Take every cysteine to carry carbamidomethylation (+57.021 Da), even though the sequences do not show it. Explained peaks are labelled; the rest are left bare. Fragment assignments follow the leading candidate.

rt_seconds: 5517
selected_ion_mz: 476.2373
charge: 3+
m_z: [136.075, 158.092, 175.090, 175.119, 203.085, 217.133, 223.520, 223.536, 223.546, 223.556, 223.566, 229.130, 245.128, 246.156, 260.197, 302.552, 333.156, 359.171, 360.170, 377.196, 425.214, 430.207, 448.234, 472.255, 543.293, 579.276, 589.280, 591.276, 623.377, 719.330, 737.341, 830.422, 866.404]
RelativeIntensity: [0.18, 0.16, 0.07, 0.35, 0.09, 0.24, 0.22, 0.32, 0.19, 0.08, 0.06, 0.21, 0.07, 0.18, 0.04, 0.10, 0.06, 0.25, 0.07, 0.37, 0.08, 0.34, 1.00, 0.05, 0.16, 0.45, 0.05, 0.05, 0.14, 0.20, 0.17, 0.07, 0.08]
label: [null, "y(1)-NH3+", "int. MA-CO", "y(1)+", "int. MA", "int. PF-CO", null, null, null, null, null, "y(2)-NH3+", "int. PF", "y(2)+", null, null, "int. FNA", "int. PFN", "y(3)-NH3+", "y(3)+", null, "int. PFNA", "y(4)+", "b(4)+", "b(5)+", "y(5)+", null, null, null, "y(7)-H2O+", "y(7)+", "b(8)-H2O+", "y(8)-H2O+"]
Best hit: LPFNAFGTMAMAR - 99%
Modifications: none; Molecular formula: C64H99N17O16S2; Error: +0.3 ppm; Share of listed intensity explained: 75%; Backbone bonds with an ion: 8 of 12; From protein: peptidylprolyl isomerase (KK1_046615, A0A151QQR2); Neutral mass: 1425.690 Da

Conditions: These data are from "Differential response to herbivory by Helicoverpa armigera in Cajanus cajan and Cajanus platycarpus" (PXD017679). Derived from Cajanus cajan. Leaf protein extraction, FASP digestion with trypsin, C18 stage-tip cleanup, LC-MS/MS on Q Exactive HF. Sample conditions: material: leaf. The protein sample was treated with trypsin for digestion. Note that the instrument was Q Exactive HF.